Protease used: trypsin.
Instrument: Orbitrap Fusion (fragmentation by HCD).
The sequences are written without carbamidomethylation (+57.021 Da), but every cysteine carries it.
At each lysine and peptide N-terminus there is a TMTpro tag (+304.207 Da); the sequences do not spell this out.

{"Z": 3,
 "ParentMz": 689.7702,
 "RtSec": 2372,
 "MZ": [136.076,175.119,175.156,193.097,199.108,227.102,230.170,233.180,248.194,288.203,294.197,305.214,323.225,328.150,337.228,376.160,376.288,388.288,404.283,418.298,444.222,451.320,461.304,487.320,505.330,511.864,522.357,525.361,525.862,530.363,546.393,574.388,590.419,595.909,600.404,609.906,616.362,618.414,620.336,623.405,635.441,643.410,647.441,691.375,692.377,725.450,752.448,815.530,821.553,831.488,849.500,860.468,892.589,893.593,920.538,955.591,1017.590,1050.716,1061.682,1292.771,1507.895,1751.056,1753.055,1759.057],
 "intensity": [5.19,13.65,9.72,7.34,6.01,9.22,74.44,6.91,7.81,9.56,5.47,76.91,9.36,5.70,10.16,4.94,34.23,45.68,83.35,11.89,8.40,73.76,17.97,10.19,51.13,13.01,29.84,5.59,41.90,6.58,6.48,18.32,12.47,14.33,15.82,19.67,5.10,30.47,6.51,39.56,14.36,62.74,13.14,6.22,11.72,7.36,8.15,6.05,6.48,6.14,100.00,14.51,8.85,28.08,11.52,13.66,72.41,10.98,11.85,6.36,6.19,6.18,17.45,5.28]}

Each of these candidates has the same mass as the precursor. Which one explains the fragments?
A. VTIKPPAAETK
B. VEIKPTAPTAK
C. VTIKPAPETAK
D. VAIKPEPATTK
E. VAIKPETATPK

Pick C, VTIKPAPETAK.

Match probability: 99%
Explained peaks:
849.500 → y5
404.283 → b1
305.214 → tag ion
451.320 → y1
1017.590 → y7
505.330 → b2
525.862 → b4++
623.405 → y3
376.288 → a1
618.414 → b3
522.357 → y2
609.906 → b6++
574.388 → b5++
600.404 → b3-H2O
647.441 → internal TIK
590.419 → a3
920.538 → y6
1050.716 → b4
487.320 → b2-H2O
227.102 → internal PE
752.448 → y4
725.450 → y8++
530.363 → internal KP
546.393 → internal IK
831.488 → y5-H2O
199.108 → internal PE-CO
328.150 → internal PET